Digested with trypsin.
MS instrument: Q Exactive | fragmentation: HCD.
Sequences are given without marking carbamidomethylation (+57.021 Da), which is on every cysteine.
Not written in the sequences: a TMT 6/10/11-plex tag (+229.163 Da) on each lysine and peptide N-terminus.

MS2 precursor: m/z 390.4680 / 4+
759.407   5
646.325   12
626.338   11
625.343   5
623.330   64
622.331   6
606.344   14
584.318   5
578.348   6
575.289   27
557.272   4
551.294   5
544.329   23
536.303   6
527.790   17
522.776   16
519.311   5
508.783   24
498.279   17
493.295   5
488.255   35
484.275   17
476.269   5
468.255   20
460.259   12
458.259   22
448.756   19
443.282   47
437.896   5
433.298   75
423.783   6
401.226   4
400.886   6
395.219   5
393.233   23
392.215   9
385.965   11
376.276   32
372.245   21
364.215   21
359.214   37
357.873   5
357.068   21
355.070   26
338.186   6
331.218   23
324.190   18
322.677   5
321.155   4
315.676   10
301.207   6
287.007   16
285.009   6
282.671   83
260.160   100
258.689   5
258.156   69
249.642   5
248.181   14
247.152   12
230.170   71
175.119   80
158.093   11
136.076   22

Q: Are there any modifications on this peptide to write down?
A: No, none to report.

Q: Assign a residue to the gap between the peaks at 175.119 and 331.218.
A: The distance between the peaks is 156.099, which fits the residue mass of arginine (R), 156.101.

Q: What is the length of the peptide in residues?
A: It contains 11 residues.

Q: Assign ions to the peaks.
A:
158.09	y1-NH3
175.12	y1
230.17	intact tag
249.64	y4-NH3^2+
258.16	y4^2+
322.68	y5^2+
331.22	y2
357.87	y9^3+
359.21	b1
385.97	precursor-H2O^4+
392.22	y6-NH3^2+
400.89	y10^3+
401.23	y3-NH3
448.76	y7-NH3^2+
458.26	b6^2+
460.26	a2
484.28	y8-NH3^2+
488.26	b2
498.28	y4-NH3
522.78	b7^2+
527.79	y9-NH3^2+
536.30	y9^2+
557.27	b3-H2O
575.29	b3
626.34	y5-H2O
646.33	b4
759.41	b5

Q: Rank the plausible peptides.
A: EESALREPSRR (99%)

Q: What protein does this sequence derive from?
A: Unconventional myosin-IXb (MYO9B, Q13459), residues 1171 to 1181.